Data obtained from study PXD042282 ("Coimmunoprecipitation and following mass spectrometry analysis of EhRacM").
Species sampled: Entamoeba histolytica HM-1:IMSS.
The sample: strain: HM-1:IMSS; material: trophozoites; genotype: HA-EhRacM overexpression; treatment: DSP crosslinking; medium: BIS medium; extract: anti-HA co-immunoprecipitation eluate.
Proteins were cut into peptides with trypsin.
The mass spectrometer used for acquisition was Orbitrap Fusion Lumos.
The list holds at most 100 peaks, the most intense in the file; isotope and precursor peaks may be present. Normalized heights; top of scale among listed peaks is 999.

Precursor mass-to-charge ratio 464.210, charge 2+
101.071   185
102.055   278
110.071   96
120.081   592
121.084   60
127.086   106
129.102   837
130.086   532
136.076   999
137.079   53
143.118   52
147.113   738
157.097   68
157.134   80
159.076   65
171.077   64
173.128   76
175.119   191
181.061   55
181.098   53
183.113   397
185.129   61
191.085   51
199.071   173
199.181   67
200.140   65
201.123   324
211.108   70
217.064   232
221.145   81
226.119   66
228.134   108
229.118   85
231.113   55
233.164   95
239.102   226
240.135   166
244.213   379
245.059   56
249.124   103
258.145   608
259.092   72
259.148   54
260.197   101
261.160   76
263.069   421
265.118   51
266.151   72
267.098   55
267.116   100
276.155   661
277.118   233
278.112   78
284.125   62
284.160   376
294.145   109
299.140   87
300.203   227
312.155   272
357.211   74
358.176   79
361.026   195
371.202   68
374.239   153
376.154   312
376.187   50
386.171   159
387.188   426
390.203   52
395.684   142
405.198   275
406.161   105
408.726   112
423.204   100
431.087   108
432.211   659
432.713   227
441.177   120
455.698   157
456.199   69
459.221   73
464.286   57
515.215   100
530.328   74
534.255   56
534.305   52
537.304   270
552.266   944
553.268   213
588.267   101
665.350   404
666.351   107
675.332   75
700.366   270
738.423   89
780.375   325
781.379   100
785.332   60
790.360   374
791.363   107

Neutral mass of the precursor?
Neutral mass: 926.405 Da; formula: (m/z − 1.00728) × 2.

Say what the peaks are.
imm E	102.055
imm F	120.081
imm F M+1	121.084
y1-H2O	129.102
y1-NH3	130.086
y1	147.113
b2-CH4SO	199.071
b2-H2O	245.059
y2-H2O	258.145
y2-H2O M+1	259.148
b2	263.069
y2	276.155
b3-CH4SO	312.155
b3	376.154
int(DLF)	376.187
y3-H2O	387.188
int(LFE)	390.203
y3	405.198
int(FEE)	406.161
parent-CH4SO++	432.211
parent-CH4SO++ M+1	432.713
parent-NH3++	455.698
parent-NH3++ M+1	456.199
b4-CH4SO	459.221
y4-H2O	534.255
y4	552.266
y4 M+1	553.268
b5-CH4SO	588.267
y5	665.350
y5 M+1	666.351
y6	780.375
y6 M+1	781.379

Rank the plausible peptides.
- M(ox)DLFEEK (near certain)

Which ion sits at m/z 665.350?
It is y5 at m/z 665.350: the last 5 residues (LFEEK), charge 1+.

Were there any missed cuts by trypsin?
Zero missed sites.

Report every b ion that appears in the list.
b2 and b3.